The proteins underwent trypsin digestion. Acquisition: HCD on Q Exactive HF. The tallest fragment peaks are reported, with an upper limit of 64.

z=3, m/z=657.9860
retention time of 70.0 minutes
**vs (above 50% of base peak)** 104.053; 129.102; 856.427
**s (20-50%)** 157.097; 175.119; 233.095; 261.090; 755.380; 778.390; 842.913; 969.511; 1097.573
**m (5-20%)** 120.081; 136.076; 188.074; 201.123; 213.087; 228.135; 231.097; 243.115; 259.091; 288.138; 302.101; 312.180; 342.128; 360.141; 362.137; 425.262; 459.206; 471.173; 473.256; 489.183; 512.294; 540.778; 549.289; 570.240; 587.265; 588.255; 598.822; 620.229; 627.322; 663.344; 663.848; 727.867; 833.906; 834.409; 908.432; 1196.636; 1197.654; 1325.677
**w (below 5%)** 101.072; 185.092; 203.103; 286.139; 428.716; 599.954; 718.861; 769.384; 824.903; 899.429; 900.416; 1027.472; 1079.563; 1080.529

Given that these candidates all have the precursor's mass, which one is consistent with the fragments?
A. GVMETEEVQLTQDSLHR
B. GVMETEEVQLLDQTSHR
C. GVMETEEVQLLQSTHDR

GVMETEEVQLTQDSLHR, listed as A. Count of matched b and y ions: 22 for A, 18 for B and 17 for C.

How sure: confident, 99%
Fragment assignments: 175.12 [y1+], 312.18 [y2+], 425.26 [y3+], 512.29 [y4+], 627.32 [y5+], 755.38 [y6+], 856.43 [y7+], 428.72 [y7++], 969.51 [y8+], 1097.57 [y9+], 549.29 [y9++], 1196.64 [y10+], 598.82 [y10++], 1325.68 [y11+], 663.34 [y11++], 727.87 [y12++], 778.39 [y13++], 842.91 [y14++], 908.43 [y15++], 157.10 [b2+], 288.14 [b3+], 899.43 [b16++], 1079.56 [y9-H2O+], 540.78 [y9-NH3++], 718.86 [y12-H2O++], 769.38 [y13-H2O++], 833.91 [y14-H2O++], 129.10 [a2+], 201.12 [SL internal], 203.10 [ET-CO internal], 213.09 [ET-H2O internal], 228.14 [VQ internal], 231.10 [ET internal], 233.10 [ME-CO internal], 259.09 [EE internal], 261.09 [ME internal], 342.13 [ETE-H2O internal], 360.14 [ETE internal], 362.14 [MET internal], 459.21 [TEEV internal], 489.18 [ETEE internal], 101.07 [immonium Q], 104.05 [immonium M], 663.85 [y11++ isotope], 834.41 [y14-H2O++ isotope]